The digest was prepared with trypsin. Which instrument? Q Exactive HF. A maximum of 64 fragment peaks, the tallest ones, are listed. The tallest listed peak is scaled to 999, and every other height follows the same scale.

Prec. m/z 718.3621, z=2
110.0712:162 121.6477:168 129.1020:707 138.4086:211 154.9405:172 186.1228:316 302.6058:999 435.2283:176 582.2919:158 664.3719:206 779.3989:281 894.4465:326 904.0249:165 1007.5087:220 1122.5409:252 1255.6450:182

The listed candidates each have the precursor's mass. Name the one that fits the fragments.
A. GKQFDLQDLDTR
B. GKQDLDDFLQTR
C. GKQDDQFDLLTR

B. For the b and y ions, the match counts are 2 for A, 5 for B and 3 for C.

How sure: confident, 99%
Annotation: b(2) (186.1228); y(5) (664.3719); y(6) (779.3989); y(8) (1007.5087); y(9) (1122.5409)